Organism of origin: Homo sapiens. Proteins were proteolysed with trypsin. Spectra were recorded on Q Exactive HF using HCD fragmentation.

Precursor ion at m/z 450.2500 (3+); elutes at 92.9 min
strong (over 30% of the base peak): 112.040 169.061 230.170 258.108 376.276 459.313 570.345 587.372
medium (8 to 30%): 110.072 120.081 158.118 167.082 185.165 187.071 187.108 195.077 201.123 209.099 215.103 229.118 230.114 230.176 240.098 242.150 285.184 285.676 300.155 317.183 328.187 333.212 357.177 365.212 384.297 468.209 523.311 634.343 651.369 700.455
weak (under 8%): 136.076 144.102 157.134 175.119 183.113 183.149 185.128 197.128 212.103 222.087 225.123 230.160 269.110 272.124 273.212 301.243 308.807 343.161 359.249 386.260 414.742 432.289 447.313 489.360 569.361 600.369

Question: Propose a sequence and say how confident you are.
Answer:
- [Acetyl]-SGALDVLQM[Oxidation]K[TMT6plex] (99%)

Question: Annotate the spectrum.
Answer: 376.276 = y1; 169.061 = b2-H2O; 459.313 = y2-CH4SO; 230.170 = intact tag; 587.372 = y3-CH4SO; 258.108 = b3; 523.311 = y2; 187.071 = b2; 700.455 = y4-CH4SO; 242.150 = internal GAL; 328.187 = internal LDV; 300.155 = internal ALD; 357.177 = internal GALD; 634.343 = y3-NH3; 230.114 = a3; 468.209 = b5-H2O; 651.369 = y3; 240.098 = b3-H2O; 359.249 = y1-NH3

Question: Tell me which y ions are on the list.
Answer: y1, y2 and y3.

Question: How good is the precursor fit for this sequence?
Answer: The calculated m/z equals 450.2496; accordingly, the error equals +0.8 ppm.